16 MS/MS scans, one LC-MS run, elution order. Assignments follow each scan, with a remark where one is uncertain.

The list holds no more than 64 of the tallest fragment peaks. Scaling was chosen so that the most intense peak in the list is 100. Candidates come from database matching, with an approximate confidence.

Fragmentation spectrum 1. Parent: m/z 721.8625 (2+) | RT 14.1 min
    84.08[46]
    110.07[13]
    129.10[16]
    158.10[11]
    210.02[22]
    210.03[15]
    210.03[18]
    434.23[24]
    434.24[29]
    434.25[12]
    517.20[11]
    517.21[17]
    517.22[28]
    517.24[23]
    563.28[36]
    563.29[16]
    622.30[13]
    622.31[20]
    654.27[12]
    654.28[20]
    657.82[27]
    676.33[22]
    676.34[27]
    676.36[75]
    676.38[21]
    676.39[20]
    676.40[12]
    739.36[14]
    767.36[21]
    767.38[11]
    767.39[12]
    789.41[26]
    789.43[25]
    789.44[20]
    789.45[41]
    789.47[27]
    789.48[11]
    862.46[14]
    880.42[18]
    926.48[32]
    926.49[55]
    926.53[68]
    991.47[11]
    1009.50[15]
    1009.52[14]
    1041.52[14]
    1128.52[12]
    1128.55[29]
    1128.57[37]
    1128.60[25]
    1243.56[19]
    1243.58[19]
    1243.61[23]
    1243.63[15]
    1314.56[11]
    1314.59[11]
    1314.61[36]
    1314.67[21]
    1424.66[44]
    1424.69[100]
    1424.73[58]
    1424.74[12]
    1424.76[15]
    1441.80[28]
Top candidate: KADSDHLLETTGR
Assignment confidence: 99%
Alternatives: none
Bond coverage: 9 of 12
Peak labels: [(84.08, "Imm-K-NH3"), (110.07, "Imm-H"), (434.24, "y4"), (517.22, "b5"), (563.28, "y5"), (622.30, "y11++"), (654.28, "b6"), (657.82, "y12++"), (676.36, "y6"), (767.36, "b7"), (789.45, "y7"), (862.46, "b8-H2O"), (926.49, "y8"), (991.47, "b9-H2O"), (1009.50, "b9"), (1041.52, "y9"), (1128.57, "y10"), (1243.58, "y11"), (1314.61, "y12")]

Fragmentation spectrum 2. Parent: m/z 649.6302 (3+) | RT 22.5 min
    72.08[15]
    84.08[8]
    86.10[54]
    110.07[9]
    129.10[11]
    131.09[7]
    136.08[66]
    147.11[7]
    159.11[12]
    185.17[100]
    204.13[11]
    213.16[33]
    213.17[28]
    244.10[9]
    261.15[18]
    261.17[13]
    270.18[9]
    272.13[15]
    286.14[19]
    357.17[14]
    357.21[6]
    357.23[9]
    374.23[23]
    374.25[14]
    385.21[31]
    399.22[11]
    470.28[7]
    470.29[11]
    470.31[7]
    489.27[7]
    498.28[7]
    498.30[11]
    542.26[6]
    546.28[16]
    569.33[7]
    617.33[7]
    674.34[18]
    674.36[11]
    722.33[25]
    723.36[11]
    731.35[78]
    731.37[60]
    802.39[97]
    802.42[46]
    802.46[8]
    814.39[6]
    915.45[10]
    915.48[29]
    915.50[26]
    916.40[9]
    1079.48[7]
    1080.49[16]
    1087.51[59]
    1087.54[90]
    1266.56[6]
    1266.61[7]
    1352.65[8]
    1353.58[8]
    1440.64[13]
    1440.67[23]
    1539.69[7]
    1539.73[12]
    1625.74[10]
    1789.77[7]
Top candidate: GTYSVSSSVYGHPEDFSK
Assignment confidence: 90%
Alternatives: none
Bond coverage: 5 of 17
Peak labels: [(84.08, "Imm-K-NH3"), (110.07, "Imm-H"), (129.10, "y1-H2O"), (136.08, "Imm-Y"), (147.11, "y1"), (722.33, "y6"), (916.40, "y8"), (1079.48, "y9"), (1625.74, "y15")]
Probably co-isolated: LVGDIAGGAGDLGGK [z=2] - y2 204.13, b2 213.16, y3 261.15, y5 489.27, y7 617.33, y8 674.34, y13 1087.54

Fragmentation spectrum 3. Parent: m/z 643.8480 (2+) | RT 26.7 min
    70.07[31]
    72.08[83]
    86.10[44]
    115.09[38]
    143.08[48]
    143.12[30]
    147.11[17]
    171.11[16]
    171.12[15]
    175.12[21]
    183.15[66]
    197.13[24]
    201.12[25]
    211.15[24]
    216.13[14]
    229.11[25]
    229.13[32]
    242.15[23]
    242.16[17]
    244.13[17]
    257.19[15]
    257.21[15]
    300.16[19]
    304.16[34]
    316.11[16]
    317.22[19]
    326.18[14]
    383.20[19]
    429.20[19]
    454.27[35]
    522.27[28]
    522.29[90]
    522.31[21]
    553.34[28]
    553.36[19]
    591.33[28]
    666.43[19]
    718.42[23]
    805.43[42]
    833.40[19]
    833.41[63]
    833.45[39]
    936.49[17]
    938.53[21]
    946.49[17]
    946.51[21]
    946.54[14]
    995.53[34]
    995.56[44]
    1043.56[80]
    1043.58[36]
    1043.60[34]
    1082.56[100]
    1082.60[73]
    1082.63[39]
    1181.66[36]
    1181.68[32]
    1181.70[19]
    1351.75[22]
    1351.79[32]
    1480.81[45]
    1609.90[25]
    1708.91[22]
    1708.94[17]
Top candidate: SGVPIDTETLVR
Assignment confidence: 90%
Alternatives: none
Bond coverage: 5 of 11
Peak labels: [(70.07, "Imm-P"), (72.08, "Imm-V"), (86.10, "Imm-L/I"), (175.12, "y1"), (216.13, "a3"), (244.13, "b3"), (326.18, "internal PID"), (454.27, "b5"), (522.29, "y9++"), (591.33, "y11-H2O++"), (718.42, "y6"), (833.45, "y7"), (946.51, "y8"), (1043.58, "y9"), (1181.66, "y11-H2O")]

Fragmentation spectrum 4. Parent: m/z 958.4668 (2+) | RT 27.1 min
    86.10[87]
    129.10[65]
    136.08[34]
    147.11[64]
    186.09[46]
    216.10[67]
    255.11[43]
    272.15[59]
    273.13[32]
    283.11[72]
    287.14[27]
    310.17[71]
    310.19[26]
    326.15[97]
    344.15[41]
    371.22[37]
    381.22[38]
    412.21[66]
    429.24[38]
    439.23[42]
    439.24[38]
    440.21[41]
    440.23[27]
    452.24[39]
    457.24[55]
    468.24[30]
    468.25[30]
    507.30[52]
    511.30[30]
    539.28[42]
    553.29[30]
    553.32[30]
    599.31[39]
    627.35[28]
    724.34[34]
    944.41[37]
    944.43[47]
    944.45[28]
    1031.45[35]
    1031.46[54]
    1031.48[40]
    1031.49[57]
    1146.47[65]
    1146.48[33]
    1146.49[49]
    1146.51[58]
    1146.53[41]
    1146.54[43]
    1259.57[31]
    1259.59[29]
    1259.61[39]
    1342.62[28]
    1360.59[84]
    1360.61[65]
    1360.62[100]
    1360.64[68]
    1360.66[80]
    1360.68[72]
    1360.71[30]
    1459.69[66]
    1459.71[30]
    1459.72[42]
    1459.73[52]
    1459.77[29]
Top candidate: ANTGLVTLDSGYGNTAAYK
Assignment confidence: 99%
Alternatives: none
Bond coverage: 13 of 18
Peak labels: [(86.10, "Imm-L/I"), (129.10, "y1-H2O"), (136.08, "Imm-Y"), (147.11, "y1"), (186.09, "b2"), (310.17, "y2"), (326.15, "b4-H2O"), (344.15, "b4"), (381.22, "y3"), (429.24, "internal VTLD"), (439.23, "b5-H2O"), (440.21, "b5-NH3"), (452.24, "y4"), (457.24, "b5"), (539.28, "b6-NH3"), (553.29, "y5"), (944.45, "y9"), (1031.48, "y10"), (1146.51, "y11"), (1259.59, "y12"), (1342.62, "y13-H2O"), (1360.64, "y13"), (1459.71, "y14")]

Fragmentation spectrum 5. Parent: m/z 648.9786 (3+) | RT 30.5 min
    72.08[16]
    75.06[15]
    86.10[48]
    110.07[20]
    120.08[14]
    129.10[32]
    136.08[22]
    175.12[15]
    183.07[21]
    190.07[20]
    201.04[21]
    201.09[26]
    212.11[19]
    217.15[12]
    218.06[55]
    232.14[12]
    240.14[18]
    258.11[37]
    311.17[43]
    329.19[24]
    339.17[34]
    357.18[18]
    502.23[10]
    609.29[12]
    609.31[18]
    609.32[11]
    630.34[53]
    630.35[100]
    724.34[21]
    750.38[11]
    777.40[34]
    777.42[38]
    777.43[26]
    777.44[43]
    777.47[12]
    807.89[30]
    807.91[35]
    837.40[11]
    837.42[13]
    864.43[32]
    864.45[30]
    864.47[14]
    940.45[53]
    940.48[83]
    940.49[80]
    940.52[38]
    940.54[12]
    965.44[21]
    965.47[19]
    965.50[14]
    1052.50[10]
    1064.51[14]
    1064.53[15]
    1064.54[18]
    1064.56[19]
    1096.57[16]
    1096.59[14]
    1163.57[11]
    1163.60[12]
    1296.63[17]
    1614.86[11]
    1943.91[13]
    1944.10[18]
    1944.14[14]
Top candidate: GC[Carbamidomethyl]LDAGAHVVQLDFTEGR
Assignment confidence: 99%
Alternatives: none
Bond coverage: 11 of 17
Peak labels: [(72.08, "Imm-V"), (86.10, "Imm-L/I"), (110.07, "Imm-H"), (120.08, "Imm-F"), (175.12, "y1"), (190.07, "a2"), (218.06, "b2"), (232.14, "y2"), (609.31, "y5"), (724.34, "y6"), (750.38, "y14++"), (807.91, "y15++"), (837.42, "y7"), (864.45, "y16++"), (965.47, "y8"), (1064.54, "y9"), (1163.60, "y10")]

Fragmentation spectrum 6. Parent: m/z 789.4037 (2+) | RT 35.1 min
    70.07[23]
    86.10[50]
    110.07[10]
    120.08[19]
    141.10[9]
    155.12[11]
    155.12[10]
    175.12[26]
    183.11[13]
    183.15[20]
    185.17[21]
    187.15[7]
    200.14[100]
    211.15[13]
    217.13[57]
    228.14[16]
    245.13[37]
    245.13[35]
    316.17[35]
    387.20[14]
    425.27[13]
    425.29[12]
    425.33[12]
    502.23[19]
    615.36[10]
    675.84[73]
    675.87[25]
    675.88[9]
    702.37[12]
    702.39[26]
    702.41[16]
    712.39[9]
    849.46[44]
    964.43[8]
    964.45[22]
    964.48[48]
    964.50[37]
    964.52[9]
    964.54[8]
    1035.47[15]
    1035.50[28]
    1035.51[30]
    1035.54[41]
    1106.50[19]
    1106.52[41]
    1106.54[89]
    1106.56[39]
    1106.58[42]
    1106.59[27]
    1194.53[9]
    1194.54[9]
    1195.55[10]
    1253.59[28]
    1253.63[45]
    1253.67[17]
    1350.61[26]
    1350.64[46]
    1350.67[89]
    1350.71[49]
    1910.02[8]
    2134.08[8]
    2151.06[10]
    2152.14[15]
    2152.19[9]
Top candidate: NIPFAADFSQQIAR
Assignment confidence: 99%
Alternatives: none
Bond coverage: 9 of 13
Peak labels: [(70.07, "Imm-P"), (86.10, "Imm-L/I"), (120.08, "Imm-F"), (175.12, "y1"), (200.14, "a2"), (387.20, "internal PFAA"), (502.23, "internal PFAAD"), (615.36, "y5"), (675.84, "y12++"), (702.39, "y6"), (849.46, "y7"), (964.48, "y8"), (1035.51, "y9"), (1106.56, "y10"), (1253.63, "y11"), (1350.67, "y12")]

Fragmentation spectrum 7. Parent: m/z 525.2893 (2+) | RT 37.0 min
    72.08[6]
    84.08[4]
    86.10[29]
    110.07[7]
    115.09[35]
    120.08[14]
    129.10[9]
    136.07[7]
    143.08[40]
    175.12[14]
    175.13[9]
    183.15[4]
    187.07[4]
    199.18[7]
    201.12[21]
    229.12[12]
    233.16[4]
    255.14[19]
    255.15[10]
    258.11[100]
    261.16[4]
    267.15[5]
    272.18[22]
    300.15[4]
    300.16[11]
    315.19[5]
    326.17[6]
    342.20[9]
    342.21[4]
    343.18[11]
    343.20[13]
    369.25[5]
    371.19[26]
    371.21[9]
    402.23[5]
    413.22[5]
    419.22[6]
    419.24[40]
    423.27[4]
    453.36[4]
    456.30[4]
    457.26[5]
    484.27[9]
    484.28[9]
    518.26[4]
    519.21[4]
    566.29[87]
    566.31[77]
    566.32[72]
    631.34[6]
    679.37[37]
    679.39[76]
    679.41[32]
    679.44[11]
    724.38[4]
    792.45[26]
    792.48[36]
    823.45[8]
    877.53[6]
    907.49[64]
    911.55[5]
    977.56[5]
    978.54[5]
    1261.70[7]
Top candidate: AADLLFFPR
Assignment confidence: 99%
Alternatives: none
Bond coverage: 7 of 8
Peak labels: [(86.10, "Imm-L/I"), (120.08, "Imm-F"), (143.08, "b2"), (175.12, "y1"), (201.12, "internal DL-CO"), (229.12, "internal DL"), (255.14, "y2-NH3"), (258.11, "b3"), (342.20, "internal DLL"), (343.20, "a4"), (371.19, "b4"), (419.24, "y3"), (484.28, "b5"), (566.31, "y4"), (631.34, "b6"), (679.39, "y5"), (792.48, "y6"), (907.49, "y7"), (978.54, "y8")]

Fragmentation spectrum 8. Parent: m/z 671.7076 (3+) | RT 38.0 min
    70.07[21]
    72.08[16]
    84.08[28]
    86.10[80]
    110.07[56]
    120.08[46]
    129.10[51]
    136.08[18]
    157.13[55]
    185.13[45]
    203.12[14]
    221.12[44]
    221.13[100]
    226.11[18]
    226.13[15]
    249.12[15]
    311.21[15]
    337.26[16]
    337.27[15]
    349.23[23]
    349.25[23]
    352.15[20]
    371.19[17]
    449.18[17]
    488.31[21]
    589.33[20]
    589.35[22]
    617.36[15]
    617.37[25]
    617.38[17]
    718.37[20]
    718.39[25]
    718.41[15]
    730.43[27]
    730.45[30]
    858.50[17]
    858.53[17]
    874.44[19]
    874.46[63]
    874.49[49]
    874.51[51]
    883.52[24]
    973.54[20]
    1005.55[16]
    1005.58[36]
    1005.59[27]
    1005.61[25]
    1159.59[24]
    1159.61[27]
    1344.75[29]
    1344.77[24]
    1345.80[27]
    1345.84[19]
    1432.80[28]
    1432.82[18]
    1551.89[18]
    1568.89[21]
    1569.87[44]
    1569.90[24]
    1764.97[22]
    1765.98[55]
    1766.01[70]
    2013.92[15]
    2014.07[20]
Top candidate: TFPVHSPIFEKIELVTR
Assignment confidence: 90%
Alternatives: none
Bond coverage: 7 of 16
Peak labels: [(70.07, "Imm-P"), (72.08, "Imm-V"), (86.10, "Imm-L/I"), (110.07, "Imm-H"), (120.08, "Imm-F"), (221.13, "a2"), (249.12, "b2"), (488.31, "y4"), (617.36, "y5"), (730.45, "y6"), (858.53, "y7"), (874.49, "y15-NH3++"), (1344.77, "y11"), (1568.89, "y13"), (1569.90, "y13 isotope"), (1764.97, "y15")]

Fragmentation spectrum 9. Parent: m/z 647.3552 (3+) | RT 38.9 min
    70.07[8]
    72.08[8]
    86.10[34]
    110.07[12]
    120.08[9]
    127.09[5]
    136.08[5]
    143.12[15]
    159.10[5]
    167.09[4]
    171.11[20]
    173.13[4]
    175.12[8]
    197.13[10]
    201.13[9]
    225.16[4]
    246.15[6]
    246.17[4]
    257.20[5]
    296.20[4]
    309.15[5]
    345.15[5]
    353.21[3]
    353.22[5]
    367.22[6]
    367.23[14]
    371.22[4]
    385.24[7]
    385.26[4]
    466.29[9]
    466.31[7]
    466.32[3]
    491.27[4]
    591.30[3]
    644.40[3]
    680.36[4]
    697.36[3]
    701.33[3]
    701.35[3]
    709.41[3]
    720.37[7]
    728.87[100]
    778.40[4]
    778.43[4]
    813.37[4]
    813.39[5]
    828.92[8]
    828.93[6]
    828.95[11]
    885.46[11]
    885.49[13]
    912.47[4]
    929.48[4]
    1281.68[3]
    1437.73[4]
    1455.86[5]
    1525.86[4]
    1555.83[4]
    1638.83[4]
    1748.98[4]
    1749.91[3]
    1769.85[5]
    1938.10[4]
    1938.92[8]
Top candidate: AVITVPGPFEGLDRLEAR
Assignment confidence: 90%
Alternatives: none
Bond coverage: 8 of 17
Peak labels: [(70.07, "Imm-P"), (72.08, "Imm-V"), (86.10, "Imm-L/I"), (120.08, "Imm-F"), (143.12, "a2"), (171.11, "b2"), (175.12, "y1"), (197.13, "internal VP"), (246.15, "y2"), (367.23, "b4-H2O"), (385.24, "b4"), (466.31, "b5-H2O"), (644.40, "y5"), (680.36, "y12++"), (720.37, "y13-NH3++"), (728.87, "y13++"), (778.40, "y14++"), (828.93, "y15++"), (885.49, "y16++"), (912.47, "y8-NH3"), (1555.83, "y14")]

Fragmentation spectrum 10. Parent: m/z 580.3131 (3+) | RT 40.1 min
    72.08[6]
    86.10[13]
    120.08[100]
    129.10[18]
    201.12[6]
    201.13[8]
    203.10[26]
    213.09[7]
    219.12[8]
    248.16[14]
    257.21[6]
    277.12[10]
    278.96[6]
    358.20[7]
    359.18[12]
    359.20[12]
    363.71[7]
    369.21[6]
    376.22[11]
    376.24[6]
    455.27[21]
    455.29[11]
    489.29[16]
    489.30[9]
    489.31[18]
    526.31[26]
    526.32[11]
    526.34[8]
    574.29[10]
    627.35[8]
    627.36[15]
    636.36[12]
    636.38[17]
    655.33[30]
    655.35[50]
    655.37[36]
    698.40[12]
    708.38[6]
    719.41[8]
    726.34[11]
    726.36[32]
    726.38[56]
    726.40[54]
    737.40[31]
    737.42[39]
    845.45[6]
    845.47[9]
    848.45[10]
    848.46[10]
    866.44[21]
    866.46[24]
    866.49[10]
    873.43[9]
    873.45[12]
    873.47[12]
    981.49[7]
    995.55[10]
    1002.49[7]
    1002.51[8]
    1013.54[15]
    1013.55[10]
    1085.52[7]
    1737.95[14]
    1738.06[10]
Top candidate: RLNAAEAFETFLQTK
Assignment confidence: 90%
Alternatives: none
Bond coverage: 10 of 14
Peak labels: [(86.10, "Imm-L/I"), (120.08, "Imm-F"), (129.10, "y1-H2O"), (248.16, "y2"), (358.20, "y3-H2O"), (369.21, "y6++"), (376.22, "y3"), (455.27, "b4"), (489.30, "y4"), (526.31, "b5"), (574.29, "prec-H2O+++"), (636.36, "y5"), (655.35, "b6"), (708.38, "b7-H2O"), (719.41, "y6-H2O"), (726.36, "y13-H2O++"), (726.38, "b7"), (737.42, "y6"), (848.45, "y7-H2O"), (866.46, "y7"), (873.45, "b8"), (1002.51, "b9"), (1013.54, "y8"), (1085.52, "b10-H2O")]

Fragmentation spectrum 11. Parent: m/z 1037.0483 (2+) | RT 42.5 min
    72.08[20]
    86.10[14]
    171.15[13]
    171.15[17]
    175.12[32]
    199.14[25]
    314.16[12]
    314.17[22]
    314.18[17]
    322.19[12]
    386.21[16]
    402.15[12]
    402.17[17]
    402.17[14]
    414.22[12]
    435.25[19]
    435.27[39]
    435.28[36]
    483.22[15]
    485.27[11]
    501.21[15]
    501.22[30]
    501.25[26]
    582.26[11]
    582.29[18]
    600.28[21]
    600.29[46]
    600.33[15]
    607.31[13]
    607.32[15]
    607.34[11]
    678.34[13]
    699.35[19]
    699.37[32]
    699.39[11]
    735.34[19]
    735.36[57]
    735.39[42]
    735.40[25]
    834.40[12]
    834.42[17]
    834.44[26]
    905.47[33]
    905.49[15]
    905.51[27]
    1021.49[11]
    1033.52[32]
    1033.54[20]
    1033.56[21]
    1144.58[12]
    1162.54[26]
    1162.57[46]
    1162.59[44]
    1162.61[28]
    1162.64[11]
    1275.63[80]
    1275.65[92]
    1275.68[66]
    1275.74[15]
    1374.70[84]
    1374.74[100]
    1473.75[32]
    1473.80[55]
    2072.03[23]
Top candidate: VVDASGAVVLEQAVGAGDIFR
Assignment confidence: 99%
Alternatives: none
Bond coverage: 15 of 20
Peak labels: [(72.08, "Imm-V"), (86.10, "Imm-L/I"), (171.15, "a2"), (175.12, "y1"), (199.14, "b2"), (314.17, "b3"), (322.19, "y2"), (435.28, "y3"), (582.29, "b7-H2O"), (600.29, "b7"), (607.32, "y5"), (678.34, "y6"), (699.37, "b8"), (735.39, "y7"), (834.44, "y8"), (905.49, "y9"), (1033.54, "y10"), (1144.58, "y11-H2O"), (1162.59, "y11"), (1275.68, "y12"), (1374.74, "y13"), (1473.80, "y14")]

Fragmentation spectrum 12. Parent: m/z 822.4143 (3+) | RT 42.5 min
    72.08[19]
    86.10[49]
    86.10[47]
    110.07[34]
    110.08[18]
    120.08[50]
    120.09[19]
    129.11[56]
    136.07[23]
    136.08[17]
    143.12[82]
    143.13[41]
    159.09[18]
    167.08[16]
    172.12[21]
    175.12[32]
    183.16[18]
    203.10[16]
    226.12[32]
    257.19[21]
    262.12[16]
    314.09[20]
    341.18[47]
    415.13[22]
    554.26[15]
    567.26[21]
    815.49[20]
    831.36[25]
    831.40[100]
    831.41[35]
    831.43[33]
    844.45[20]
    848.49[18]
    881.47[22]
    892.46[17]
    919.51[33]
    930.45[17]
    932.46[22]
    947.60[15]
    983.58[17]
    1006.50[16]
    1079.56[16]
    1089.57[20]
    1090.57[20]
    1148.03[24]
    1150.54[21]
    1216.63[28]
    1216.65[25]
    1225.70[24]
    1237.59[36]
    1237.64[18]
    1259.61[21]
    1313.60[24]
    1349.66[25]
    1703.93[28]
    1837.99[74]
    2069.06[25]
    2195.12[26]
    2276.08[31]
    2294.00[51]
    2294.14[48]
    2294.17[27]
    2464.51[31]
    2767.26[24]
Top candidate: AVDDTTFTIELSNKVPYFNYK
Assignment confidence: 60%
Alternatives: none
Peak labels: [(72.08, "Imm-V"), (86.10, "Imm-L/I"), (120.08, "Imm-F"), (136.07, "Imm-Y"), (143.12, "a2"), (554.26, "y4-NH3"), (831.40, "y6")]

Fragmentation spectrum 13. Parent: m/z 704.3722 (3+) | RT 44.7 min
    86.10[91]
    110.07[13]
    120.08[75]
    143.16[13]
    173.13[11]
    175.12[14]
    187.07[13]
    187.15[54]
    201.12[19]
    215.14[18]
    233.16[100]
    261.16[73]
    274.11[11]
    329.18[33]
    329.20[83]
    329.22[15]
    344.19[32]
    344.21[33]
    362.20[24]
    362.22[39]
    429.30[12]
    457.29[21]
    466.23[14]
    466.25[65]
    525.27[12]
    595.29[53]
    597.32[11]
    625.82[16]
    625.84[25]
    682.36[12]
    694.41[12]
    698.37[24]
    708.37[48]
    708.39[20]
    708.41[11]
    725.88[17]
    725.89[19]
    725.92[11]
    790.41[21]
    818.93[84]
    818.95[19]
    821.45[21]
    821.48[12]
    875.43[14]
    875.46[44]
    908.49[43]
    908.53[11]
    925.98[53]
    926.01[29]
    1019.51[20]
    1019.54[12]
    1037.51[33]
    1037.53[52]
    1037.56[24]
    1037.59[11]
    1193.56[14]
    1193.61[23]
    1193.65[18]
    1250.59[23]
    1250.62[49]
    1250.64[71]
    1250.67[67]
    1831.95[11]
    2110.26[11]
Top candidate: LFTLGESLGGVESLIEHPGR
Assignment confidence: 99%
Alternatives: none
Bond coverage: 16 of 19
Peak labels: [(86.10, "Imm-L/I"), (110.07, "Imm-H"), (120.08, "Imm-F"), (175.12, "y1"), (201.12, "internal SL"), (233.16, "a2"), (261.16, "b2"), (329.20, "y3"), (344.19, "b3-H2O"), (362.20, "b3"), (466.25, "y4"), (595.29, "y5"), (597.32, "y11++"), (625.82, "y12++"), (682.36, "y13++"), (698.37, "prec-H2O+++"), (708.37, "y6"), (725.89, "y14++"), (790.41, "y15++"), (818.93, "y16++"), (821.45, "y7"), (875.46, "y17++"), (908.49, "y8"), (925.98, "y18++"), (1019.51, "y9-H2O"), (1037.53, "y9"), (1193.61, "y11"), (1250.64, "y12")]

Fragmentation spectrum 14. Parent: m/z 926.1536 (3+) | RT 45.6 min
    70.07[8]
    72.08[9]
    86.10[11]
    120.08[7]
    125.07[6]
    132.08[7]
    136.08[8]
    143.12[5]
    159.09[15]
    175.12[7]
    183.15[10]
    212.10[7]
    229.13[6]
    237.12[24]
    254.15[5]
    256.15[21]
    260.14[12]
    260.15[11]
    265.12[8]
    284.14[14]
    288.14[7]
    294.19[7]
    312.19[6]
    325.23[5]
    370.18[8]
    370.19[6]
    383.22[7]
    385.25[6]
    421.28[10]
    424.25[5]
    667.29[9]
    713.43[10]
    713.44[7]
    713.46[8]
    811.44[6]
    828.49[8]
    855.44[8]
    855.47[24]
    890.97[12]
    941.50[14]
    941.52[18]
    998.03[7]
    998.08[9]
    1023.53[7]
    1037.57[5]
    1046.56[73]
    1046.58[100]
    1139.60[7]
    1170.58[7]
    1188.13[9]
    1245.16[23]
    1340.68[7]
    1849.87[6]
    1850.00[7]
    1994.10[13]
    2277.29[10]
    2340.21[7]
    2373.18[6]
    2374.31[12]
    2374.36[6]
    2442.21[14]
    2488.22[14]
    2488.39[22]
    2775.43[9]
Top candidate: TWGGPWPLTAPVGVAVFPDDATRPIR
Assignment confidence: 90%
Alternatives: none
Bond coverage: 10 of 25
Peak labels: [(70.07, "Imm-P"), (72.08, "Imm-V"), (86.10, "Imm-L/I"), (120.08, "Imm-F"), (159.09, "Imm-W"), (175.12, "y1"), (254.15, "internal PVG"), (260.14, "a2"), (288.14, "b2"), (312.19, "internal PLT"), (385.25, "y3"), (667.29, "b6-H2O"), (713.44, "y6"), (811.44, "y7-NH3"), (855.47, "y16++"), (890.97, "y17++"), (941.52, "y18++"), (1023.53, "y9-NH3"), (1037.57, "y20-H2O++"), (1046.58, "y20++"), (1139.60, "y21++"), (1170.58, "y10-NH3"), (1188.13, "y22++"), (1245.16, "y24++"), (1340.68, "y12-NH3")]

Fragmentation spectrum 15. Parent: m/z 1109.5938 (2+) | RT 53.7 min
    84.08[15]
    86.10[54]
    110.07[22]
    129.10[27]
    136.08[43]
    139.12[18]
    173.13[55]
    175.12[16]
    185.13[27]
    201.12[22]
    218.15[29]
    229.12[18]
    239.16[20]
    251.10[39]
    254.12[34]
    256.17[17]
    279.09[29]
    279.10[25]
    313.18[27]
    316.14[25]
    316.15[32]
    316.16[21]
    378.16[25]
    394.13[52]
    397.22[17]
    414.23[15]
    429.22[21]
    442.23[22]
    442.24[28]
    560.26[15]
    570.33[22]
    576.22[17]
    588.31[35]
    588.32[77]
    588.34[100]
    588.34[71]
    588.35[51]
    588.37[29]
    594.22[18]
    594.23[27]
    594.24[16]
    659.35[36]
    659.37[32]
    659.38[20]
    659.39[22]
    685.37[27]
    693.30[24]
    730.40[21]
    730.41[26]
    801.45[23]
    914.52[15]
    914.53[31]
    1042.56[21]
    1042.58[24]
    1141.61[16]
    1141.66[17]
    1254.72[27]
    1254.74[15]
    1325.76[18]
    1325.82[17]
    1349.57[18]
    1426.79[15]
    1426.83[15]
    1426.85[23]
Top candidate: SLDYDVVTALVQLAAAPSSVAK
Assignment confidence: 99%
Alternatives: none
Bond coverage: 15 of 21
Peak labels: [(86.10, "Imm-L/I"), (129.10, "y1-H2O"), (136.08, "Imm-Y"), (173.13, "a2"), (201.12, "b2"), (218.15, "y2"), (313.18, "internal QLA"), (316.15, "b3"), (378.16, "internal YDV"), (442.23, "internal PSSVA"), (570.33, "y6-H2O"), (576.22, "b5-H2O"), (588.34, "y6"), (594.24, "b5"), (659.37, "y7"), (693.30, "b6"), (730.41, "y8"), (801.45, "y9"), (914.53, "y10"), (1042.58, "y11"), (1141.66, "y12"), (1254.74, "y13"), (1325.76, "y14"), (1426.83, "y15")]

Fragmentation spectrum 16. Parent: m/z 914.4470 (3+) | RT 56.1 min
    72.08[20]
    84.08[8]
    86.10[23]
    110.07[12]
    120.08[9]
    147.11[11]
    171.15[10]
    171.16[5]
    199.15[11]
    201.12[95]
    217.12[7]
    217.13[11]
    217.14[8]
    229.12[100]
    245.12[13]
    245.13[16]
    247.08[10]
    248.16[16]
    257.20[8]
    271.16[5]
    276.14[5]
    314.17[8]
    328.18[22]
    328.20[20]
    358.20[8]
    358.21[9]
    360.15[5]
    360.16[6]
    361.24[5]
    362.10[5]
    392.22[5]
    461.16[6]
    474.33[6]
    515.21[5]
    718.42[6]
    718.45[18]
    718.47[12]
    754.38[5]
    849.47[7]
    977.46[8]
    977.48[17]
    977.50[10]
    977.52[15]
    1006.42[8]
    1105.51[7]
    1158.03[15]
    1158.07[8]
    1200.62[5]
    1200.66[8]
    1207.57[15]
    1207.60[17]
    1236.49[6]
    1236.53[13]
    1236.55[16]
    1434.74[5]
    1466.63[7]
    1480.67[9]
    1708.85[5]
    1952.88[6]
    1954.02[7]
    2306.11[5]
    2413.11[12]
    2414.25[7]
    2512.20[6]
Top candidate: DLVVDMDPFFQAYHDVMPFLITK
Assignment confidence: 99%
Alternatives: none
Bond coverage: 12 of 22
Peak labels: [(72.08, "Imm-V"), (86.10, "Imm-L/I"), (110.07, "Imm-H"), (120.08, "Imm-F"), (147.11, "y1"), (201.12, "a2"), (229.12, "b2"), (248.16, "y2"), (328.18, "b3"), (358.21, "internal PFL"), (360.15, "internal DPF"), (361.24, "y3"), (362.10, "internal DMD"), (474.33, "y4"), (718.45, "y6"), (849.47, "y7"), (977.50, "y16++"), (1158.03, "y19++"), (1200.66, "y10"), (1207.57, "y20++"), (1434.74, "y12"), (1954.02, "y16")]

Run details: Origin (species): Streptomyces globisporus. Sample details: material: mycelium; setting: rhizosphere isolate of wild medicinal plants; medium: ISP-4 broth; time: 3 days growth; extract: intracellular proteins, tryptic digest. Digestion protease: trypsin. MS instrument: TripleTOF 5600.